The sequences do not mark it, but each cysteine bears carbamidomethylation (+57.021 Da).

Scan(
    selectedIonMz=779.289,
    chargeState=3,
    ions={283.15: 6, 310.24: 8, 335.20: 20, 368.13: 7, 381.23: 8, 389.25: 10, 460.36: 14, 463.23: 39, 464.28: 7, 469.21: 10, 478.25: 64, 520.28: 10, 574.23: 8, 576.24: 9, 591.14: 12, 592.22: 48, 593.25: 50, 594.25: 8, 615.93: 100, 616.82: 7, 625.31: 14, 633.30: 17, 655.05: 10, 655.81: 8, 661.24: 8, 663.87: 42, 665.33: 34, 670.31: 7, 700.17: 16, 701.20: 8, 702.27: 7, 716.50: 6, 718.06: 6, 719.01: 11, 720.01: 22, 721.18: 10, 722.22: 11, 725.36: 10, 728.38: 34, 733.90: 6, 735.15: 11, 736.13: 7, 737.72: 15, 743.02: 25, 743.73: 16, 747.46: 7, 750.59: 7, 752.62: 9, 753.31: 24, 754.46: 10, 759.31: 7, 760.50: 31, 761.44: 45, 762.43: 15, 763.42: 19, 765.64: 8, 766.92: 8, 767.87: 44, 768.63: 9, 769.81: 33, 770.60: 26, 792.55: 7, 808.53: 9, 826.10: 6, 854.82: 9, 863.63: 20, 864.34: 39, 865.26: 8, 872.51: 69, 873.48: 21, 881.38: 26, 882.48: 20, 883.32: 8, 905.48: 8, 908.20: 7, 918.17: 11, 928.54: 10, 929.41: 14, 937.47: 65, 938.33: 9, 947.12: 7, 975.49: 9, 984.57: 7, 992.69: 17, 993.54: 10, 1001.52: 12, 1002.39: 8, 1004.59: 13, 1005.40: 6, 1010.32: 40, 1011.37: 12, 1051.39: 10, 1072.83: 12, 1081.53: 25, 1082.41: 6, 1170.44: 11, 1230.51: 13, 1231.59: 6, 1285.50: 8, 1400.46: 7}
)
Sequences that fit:
- YFGPQCQECDNCGQEQCR, probability 0.99
Modified residues: only the fixed ones | Cleavages seen: 13 of 17 | Measured neutral mass: 2334.845 Da | Residues whose order the peaks leave open: Y1-G3, P4-Q5, G13-Q14
What each peak is: 335.20 (y2) | 463.23 (y3) | 592.22 (y4) | 389.25 (y6(2+)) | 469.21 (y7(2+)) | 1051.39 (y8) | 663.87 (y10(2+)) | 728.38 (y11(2+)) | 792.55 (y12(2+)) | 872.51 (y13(2+)) | 368.13 (b3) | 593.25 (b5) | 753.31 (b6) | 881.38 (b7) | 1010.32 (b8) | 1170.44 (b9) | 1285.50 (b10) | 700.17 (b11(2+)) | 1001.52 (b16(2+)) | 1081.53 (b17(2+)) | 574.23 (y4-H2O) | 759.31 (y6-H2O) | 576.24 (b5-NH3) | 928.54 (b15-H2O(2+)) | 283.15 (a2) | 937.47 (b15(2+) or y7) | 464.28 (y3 iso1) | 594.25 (b5 iso1) | 754.46 (b6 iso1) | 1011.37 (b8 iso1)

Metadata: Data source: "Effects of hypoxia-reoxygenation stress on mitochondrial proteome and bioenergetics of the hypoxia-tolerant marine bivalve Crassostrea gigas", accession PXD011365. The sample analysed here came from Magallana gigas. Sample details: material: gill mitochondria; extract: phosphoprotein-enriched mitochondrial proteins. Enzyme: trypsin. Fragments were measured at unit resolution, so match them within 0.5 m/z.